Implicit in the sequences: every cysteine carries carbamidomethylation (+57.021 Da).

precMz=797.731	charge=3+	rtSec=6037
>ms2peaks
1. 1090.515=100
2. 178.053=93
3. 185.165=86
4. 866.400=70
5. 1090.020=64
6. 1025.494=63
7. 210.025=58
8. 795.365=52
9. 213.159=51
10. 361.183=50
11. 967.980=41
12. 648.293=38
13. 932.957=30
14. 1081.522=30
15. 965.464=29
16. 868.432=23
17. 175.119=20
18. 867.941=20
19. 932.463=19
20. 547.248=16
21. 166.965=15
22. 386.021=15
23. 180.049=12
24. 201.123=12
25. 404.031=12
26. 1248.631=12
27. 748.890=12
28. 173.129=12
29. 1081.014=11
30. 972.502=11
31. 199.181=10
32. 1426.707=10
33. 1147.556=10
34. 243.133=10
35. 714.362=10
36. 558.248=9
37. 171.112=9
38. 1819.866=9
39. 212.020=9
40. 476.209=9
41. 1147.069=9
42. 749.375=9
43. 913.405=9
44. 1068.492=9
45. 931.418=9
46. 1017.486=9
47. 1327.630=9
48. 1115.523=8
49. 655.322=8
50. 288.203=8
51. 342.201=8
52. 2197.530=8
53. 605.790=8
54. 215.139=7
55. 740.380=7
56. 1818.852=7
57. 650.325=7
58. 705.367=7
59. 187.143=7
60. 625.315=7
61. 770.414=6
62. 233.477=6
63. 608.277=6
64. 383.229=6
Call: VLEN[+0.9840]AEGARTTPSVVAFTADGER, 0.99
Modifications: deamidation on N4 | Elemental formula: C101H163N29O38 | Cleavages seen: 14 of 22 | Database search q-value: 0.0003 | Precursor neutral mass: 2390.171 Da
Assigned peaks: 175.119 (y1), 361.183 (y3), 476.209 (y4), 547.248 (y5), 648.293 (y6), 795.365 (y7), 866.400 (y8), 965.464 (y9), 1248.631 (y12), 867.941 (y17(2+)), 932.463 (y18(2+)), 967.980 (y19(2+)), 1025.494 (y20(2+)), 1090.020 (y21(2+)), 213.159 (b2), 342.201 (b3), 1426.707 (b14), 1081.014 (y21-H2O(2+)), 655.322 (b13-H2O(2+)), 185.165 (a2), 171.112 (internal VA), 215.139 (internal LE-CO), 243.133 (internal LE), 383.229 (internal PSVV), 932.957 (y18(2+) M+1), 1090.515 (y21(2+) M+1)

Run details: Species listed for the study: Homo sapiens and Mus musculus. The proteins underwent trypsin digestion. Source instrument: Q Exactive.